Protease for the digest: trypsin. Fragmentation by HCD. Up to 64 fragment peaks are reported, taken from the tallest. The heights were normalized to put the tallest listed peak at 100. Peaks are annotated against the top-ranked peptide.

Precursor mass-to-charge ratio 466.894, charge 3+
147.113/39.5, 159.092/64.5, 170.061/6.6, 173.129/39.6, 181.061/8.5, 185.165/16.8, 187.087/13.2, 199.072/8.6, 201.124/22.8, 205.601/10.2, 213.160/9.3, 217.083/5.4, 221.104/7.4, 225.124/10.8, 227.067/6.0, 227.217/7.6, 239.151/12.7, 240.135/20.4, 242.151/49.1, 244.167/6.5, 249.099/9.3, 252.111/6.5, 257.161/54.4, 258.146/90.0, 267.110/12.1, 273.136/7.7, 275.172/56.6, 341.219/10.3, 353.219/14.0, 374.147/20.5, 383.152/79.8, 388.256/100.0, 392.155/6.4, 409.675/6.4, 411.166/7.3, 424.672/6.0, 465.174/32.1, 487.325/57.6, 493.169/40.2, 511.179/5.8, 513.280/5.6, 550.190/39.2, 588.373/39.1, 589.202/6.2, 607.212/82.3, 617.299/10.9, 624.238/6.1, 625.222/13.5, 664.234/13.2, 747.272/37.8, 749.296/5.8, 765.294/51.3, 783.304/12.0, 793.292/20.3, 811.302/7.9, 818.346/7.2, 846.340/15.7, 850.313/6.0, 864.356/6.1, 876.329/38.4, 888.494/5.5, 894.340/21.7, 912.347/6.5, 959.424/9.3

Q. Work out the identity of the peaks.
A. 147.113 [y1] | 275.172 [y2] | 388.256 [y3] | 487.325 [y4] | 244.167 [y4++] | 588.373 [y5] | 888.494 [y8] | 513.280 [y9++] | 511.179 [b4] | 625.222 [b6] | 811.302 [b7] | 912.347 [b8] | 257.161 [y2-H2O] | 258.146 [y2-NH3] | 227.067 [b2-H2O] | 493.169 [b4-H2O] | 550.190 [b5-H2O] | 607.212 [b6-H2O] | 793.292 [b7-H2O] | 894.340 [b8-H2O] | 217.083 [a2] | 783.304 [a7] | 173.129 [internal-TV-CO] | 185.165 [internal-VI-CO] | 201.124 [internal-TV] | 213.160 [internal-VI] | 242.151 [internal-IQ] | 249.099 [internal-EH-H2O] | 252.111 [internal-HGG] | 267.110 [internal-EH] | 341.219 [internal-VIQ] | 159.092 [Imm-W]

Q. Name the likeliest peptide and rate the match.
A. EDEHGGWTVIQK (99%)

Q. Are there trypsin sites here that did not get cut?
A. No.

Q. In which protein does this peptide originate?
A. Microfibril-associated glycoprotein 4-like (LOC100334800, A0A2R8PYX8), residues 66 to 77.